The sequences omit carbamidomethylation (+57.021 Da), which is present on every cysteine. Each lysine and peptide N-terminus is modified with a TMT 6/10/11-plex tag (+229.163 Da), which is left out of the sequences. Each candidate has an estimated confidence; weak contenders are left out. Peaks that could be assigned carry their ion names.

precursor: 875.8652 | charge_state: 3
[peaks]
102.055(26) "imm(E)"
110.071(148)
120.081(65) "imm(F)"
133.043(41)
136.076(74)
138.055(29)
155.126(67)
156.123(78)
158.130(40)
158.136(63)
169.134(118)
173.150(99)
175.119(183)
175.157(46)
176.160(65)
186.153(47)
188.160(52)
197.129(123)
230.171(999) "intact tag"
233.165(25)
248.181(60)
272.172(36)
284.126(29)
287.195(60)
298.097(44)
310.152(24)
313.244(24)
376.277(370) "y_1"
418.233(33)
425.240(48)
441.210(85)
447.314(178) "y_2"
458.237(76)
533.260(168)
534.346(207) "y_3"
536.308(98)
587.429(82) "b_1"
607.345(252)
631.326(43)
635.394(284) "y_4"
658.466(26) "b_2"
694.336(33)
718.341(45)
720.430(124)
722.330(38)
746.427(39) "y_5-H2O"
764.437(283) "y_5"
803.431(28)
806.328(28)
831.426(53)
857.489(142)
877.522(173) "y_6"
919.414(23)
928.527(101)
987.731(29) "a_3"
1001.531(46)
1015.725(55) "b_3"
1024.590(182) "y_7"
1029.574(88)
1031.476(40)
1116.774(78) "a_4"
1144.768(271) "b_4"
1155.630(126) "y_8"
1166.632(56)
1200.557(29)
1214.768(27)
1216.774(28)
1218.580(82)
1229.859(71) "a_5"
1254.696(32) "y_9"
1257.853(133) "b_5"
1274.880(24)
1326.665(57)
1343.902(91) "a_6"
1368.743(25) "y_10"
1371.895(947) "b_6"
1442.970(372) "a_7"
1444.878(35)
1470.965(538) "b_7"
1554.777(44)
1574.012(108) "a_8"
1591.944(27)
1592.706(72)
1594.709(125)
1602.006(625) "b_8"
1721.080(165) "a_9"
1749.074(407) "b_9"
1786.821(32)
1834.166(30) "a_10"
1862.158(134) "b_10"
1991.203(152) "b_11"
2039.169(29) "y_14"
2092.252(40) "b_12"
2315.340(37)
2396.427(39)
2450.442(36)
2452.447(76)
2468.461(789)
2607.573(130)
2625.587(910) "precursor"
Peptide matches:
#1 KAKELNVMFIETSAK - almost certain, 99%
Modified residues: only the fixed ones | Chemical formula: C108[13C]16H209N23[15N]4O31S | Mass error: -0.3 ppm | Matched intensity: 63% | Bonds covered: 14 of 14 | Order not fixed by the main ion series: none

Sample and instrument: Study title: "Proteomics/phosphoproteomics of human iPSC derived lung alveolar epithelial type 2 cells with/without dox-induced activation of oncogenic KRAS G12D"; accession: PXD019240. Taxonomy: Homo sapiens. The sample: strain: iPSC line with NKX2-1 GFP and SFTPC tdTomato reporters; material: iPSC-derived alveolar epithelial type 2 cells; genotype: doxycycline-inducible KRAS G12D in AAVS1; extract: whole proteome; tmt mix: doxycycline vs vehicle. Protein cleavage by trypsin. Instrument | Q Exactive HF-X. The peak lists were processed by MaxQuant, which moves fragments of known charge to their 1+ m/z.